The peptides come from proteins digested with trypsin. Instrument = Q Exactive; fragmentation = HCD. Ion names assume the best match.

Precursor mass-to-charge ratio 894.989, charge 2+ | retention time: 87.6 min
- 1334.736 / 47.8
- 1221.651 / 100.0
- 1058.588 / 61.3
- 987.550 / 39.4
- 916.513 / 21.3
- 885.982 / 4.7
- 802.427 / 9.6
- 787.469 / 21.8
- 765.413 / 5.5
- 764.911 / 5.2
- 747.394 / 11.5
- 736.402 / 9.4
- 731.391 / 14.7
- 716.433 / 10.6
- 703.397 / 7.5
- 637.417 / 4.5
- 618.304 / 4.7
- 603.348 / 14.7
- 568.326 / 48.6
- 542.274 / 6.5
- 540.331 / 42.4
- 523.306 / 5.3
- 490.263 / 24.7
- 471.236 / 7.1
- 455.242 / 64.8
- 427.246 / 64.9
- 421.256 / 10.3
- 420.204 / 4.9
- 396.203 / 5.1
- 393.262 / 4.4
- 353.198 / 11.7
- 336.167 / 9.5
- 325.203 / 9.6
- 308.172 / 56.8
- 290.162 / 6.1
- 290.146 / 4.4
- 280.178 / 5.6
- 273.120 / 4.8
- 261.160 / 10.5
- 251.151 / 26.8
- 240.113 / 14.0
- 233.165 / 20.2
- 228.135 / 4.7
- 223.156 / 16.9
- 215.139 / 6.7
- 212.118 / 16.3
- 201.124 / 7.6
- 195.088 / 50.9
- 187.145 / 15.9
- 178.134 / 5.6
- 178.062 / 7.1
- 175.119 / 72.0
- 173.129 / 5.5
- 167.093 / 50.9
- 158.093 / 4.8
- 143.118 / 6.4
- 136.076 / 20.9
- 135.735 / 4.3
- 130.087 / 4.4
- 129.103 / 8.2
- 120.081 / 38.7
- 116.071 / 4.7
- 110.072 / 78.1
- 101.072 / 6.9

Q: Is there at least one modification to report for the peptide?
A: Nope.

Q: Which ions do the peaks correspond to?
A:
  175.12 y1+ +R
  290.15 y2+ +D
  490.26 y4+ +SL
  603.35 y5+ +I
  716.43 y6+ +L
  787.47 y7+ +A
  916.51 y8+ +E
  987.55 y9+ +A
  1058.59 y10+ +A
  1221.65 y11+ +Y
  1334.74 y12+ +L
  736.40 y13++ +H
  764.91 y14++ +G
  261.16 b2+ +FL
  455.24 b4+ +GH
  568.33 b5+ +L
  731.39 b6+ +Y
  802.43 b7+ +A
  158.09 y1-NH3+
  273.12 y2-NH3+
  233.17 a2+
  427.25 a4+
  540.33 a5+
  703.40 a6+
  885.98 prec-H2O++
  167.09 int(GH-CO)
  173.13 int(IS-CO)
  195.09 int(GH)
  201.12 int(IS)
  223.16 int(HL-CO)
  251.15 int(HL)
  308.17 int(LGH)
  421.26 int(LGHL)
  471.24 int(GHLY)
  110.07 Imm-H
  120.08 Imm-F
  136.08 Imm-Y
  765.41 y14++ isotope

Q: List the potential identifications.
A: {"FLGHLYAAEALISLDR": "confident, 99%"}

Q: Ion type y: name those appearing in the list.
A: y1, y2, y4, y5, y6, y7, y8, y9, y10, y11, y12, y13 and y14.

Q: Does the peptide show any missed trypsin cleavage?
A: Count: 0.